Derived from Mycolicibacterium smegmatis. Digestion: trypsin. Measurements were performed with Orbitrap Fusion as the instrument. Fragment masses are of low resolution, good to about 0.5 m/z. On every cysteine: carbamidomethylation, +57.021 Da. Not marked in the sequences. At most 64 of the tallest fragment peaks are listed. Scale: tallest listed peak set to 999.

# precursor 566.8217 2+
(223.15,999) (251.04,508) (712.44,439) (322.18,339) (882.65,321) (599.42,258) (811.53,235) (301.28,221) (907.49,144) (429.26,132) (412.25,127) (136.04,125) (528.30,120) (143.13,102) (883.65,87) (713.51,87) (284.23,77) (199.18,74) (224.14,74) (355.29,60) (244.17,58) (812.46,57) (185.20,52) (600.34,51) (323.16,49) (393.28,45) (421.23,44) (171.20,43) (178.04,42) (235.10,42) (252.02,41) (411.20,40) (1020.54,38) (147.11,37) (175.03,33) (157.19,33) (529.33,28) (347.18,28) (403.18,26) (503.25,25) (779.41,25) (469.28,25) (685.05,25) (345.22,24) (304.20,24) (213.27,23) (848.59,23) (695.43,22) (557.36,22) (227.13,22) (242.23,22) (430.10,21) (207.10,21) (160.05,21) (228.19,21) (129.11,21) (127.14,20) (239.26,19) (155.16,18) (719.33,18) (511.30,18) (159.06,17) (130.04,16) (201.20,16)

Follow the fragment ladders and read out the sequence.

Charge 2+ and m/z 566.8217 put the neutral mass of the precursor at 1131.629 Da.

Here is the y series, read from the C-terminus and starting from water plus a proton (19.018):
y1 147.11: +128.09 = K/Q
y2 244.17: +97.06 = P
y3 301.28: +57.11 = G
y4 429.26: +127.98 = K/Q
y5 528.30: +99.04 = V
y6 599.42: +71.12 = A
y7 712.44: +113.02 = L/I
y8 811.53: +99.09 = V
y9 882.65: +71.12 = A
Final y -> MH+: 249.99 = possibly H + L/I, or S + Y (order not shown)

Reading from the N-terminal end, the b series starts at a proton (1.007):
b2 251.04: +250.03 = possibly H + L/I, or S + Y (order not shown)
b3 322.18: +71.14 = A
b4 421.23: +99.05 = V

Combined: [250.03]AVLAV(K/Q)GP(K/Q). These steps give only the mass of each gap. Each L may be isoleucine.

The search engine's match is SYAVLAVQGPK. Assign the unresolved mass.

SY accounts for the 250.03 gap (calc. 250.095).
The peptide's calculated mass is 1131.629 Da.

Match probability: 99%
Fragment annotation: y1-H2O = 129.11 | imm Y = 136.04 | y1 = 147.11 | a2 = 223.15 | y2-NH3 = 227.13 | y2 = 244.17 | b2 = 251.04 | y3-NH3 = 284.23 | y3 = 301.28 | b3-H2O = 304.20 | b3 = 322.18 | a4 = 393.28 | b4-H2O = 403.18 | y4-H2O = 411.20 | y4-NH3 = 412.25 | b4 = 421.23 | y4 = 429.26 | y4 isotope = 430.10 | y5-NH3 = 511.30 | y5 = 528.30 | y5 isotope = 529.33 | y6 = 599.42 | y6 isotope = 600.34 | y7-NH3 = 695.43 | y7 = 712.44 | y7 isotope = 713.51 | y8 = 811.53 | y8 isotope = 812.46 | y9 = 882.65 | y9 isotope = 883.65